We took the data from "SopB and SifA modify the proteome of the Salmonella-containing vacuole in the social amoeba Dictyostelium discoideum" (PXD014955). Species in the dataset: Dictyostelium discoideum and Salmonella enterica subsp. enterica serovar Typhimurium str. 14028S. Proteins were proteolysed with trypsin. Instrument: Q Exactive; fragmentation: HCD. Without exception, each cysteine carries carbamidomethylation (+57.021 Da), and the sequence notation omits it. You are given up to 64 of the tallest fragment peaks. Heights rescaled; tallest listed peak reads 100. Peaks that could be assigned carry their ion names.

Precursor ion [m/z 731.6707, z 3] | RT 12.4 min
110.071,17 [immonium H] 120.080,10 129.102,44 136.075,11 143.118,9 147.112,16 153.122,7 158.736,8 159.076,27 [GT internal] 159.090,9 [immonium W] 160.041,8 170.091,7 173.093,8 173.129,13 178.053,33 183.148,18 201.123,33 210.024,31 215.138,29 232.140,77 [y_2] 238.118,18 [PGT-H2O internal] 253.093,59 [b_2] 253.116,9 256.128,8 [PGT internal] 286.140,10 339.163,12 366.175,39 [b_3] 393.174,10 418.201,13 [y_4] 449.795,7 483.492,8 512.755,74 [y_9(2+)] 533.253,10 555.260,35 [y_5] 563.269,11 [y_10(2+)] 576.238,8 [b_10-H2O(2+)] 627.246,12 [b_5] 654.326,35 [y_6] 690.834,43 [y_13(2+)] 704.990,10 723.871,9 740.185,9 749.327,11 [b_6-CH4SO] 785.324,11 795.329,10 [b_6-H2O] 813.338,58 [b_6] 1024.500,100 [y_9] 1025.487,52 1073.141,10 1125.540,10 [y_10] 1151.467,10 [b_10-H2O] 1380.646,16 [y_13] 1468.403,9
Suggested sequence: DHIM[+15.9949]NWPGTTPICVHADGR (99%)
Chemical formula: C93H141N29O29S2
Calculated mass: 2191.9891 Da
Error: +0.5 ppm
Bond coverage: 10 of 18
Protein's organism: Dictyostelium discoideum